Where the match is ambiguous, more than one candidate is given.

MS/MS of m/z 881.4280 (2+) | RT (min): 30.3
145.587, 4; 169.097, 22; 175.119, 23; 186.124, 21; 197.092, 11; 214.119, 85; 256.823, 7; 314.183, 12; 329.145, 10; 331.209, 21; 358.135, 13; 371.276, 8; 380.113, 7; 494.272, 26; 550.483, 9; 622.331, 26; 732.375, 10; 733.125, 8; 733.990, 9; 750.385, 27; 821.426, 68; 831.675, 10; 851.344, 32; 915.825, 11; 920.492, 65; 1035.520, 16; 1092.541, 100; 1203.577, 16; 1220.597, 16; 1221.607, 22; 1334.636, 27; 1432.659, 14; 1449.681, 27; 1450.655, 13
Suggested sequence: VNVDNQGDVAQQYGVR
Confidence in the match: 99%
PTMs: none
Chemical formula: C73H116N24O27
Calculated monoisotopic mass: 1760.8442 Da
Intensity explained: 79%
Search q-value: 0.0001
Protein: Thioredoxin-like protein (MMYC01_206195, A0A175VYT6)
Neutral mass: 1760.841 Da
Order not fixed by the main ion series: V1-N2, G14-V15
Ion assignments: 1092.541: y10, 214.119: b2, 821.426: y7, 920.492: y8, 1449.681: y13, 1334.636: y12, 750.385: y6, 494.272: y4, 622.331: y5, 175.119: y1, 1221.607: y11 M+1, 186.124: a2, 331.209: y3, 1203.577: y11-NH3, 1220.597: y11, 1035.520: y9, 358.135: internal DNQ, 314.183: y3-NH3, 197.092: b2-NH3, 329.145: internal NVD

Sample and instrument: Biological source: Madurella mycetomatis. Experimental condition: strain: MM55; material: mycelia; treatment: iron limitation; time: 7 days; medium: iron-deplete yeast nitrogen base with glucose and glutamine, pH 6.5; extract: SDS lysate, FASP tryptic digest. The digesting enzyme was trypsin. Acquisition details: instrument Q Exactive, fragmentation HCD.